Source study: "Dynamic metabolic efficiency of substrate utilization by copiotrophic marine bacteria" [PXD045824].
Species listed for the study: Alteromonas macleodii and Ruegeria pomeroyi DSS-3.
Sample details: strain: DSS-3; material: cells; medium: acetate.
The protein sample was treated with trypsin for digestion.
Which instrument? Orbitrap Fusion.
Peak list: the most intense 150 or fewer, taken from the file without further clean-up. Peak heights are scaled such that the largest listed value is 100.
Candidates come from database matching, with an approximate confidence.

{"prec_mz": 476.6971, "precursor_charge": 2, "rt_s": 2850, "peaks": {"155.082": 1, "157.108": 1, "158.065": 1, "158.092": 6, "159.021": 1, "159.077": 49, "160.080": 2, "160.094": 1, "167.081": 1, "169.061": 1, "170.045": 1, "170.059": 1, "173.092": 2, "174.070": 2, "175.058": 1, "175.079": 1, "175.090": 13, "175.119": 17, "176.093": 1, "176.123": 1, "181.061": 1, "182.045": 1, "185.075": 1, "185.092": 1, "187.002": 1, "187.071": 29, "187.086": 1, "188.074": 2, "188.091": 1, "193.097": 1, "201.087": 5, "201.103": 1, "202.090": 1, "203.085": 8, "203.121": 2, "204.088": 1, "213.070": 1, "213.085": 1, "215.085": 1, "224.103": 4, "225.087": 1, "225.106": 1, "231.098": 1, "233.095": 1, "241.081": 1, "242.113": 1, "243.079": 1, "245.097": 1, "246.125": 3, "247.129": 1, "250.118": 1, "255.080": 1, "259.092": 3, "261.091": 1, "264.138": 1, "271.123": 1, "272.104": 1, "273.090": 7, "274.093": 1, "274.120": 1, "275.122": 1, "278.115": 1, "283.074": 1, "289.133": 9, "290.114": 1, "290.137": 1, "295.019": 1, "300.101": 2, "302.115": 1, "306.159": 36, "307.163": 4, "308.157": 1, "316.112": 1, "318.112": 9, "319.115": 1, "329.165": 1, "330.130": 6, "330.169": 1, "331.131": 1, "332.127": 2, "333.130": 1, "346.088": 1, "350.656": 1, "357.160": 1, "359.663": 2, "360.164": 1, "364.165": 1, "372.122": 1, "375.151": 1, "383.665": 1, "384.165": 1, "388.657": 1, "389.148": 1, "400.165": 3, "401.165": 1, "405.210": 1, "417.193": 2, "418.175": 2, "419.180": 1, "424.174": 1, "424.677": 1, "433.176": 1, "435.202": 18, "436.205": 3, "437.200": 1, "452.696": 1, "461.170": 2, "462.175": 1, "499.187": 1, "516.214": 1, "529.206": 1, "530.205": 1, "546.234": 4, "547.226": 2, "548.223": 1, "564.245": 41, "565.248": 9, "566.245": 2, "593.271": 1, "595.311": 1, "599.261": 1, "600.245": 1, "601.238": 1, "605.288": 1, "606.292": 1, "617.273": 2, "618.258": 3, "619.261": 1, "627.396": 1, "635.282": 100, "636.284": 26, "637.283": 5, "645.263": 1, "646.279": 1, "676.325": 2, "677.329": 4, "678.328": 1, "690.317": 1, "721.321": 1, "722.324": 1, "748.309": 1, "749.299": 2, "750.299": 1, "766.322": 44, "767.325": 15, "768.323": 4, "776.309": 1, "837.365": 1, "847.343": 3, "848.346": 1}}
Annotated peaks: y5 = 635.282, a2 = 159.077, y6 = 766.322, y4 = 564.245, y2 = 306.159, b2 = 187.071, y5+i = 636.284, y3 = 435.202, y1 = 175.119, y6+i = 767.325, int. AM-28 = 175.090, y4+i = 565.248, b3 = 318.112, y2-17 = 289.133, int. AM = 203.085, y1-17 = 158.092, int. AEE = 330.130, int. AE = 201.087, y5+2i = 637.283, y4-18 = 546.234, y2+i = 307.163, y6+2i = 768.323, y3+i = 436.205, y5-17 = 618.258, int. EE = 259.092, y5-18 = 617.273, a2+i = 160.080, int. AE-28 = 173.092, y3-17 = 418.175, int. MAE = 332.127, int. MAEE = 461.170, y3-18 = 417.193, y6-17 = 749.299, b2+i = 188.074, b3-18 = 300.101, int. AMA = 274.120, b2-18 = 169.061, b4 = 389.148, y6^2 = 383.665, b3+i = 319.115, int. EM-28 = 233.095, int. EM = 261.091, y1+i = 176.123, y7 = 837.365, int. AEE+i = 331.131, int. AM-28+i = 176.093, y5-17+i = 619.261, int. EE-18 = 241.081, y1-18 = 157.108, y2-17+i = 290.137, y6-18 = 748.309, y6^2+i = 384.165, int. EE-28 = 231.098, int. AM+i = 204.088, y6-17^2 = 375.151, int. EM-18 = 243.079, int. AE+i = 202.090, int. AMA+i = 275.122, y3-17+i = 419.180, a3 = 290.114, y6-17+i = 750.299, int. MAE+i = 333.130, int. MAEE+i = 462.175
Best candidate: DAMAEEMR (0.99)
Calculated monoisotopic mass: 951.3790 Da | Precursor mass error: +0.7 ppm | Intensity explained: 86% | Bond coverage: 7 of 7 | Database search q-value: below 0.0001 | Protein: Pyruvate dehydrogenase E1 component subunit beta (pdhB, Q5LR88) | Position in protein: 145-152 | Species: Ruegeria pomeroyi | Precursor neutral mass: 951.380 Da | Order not shown by the fragments: none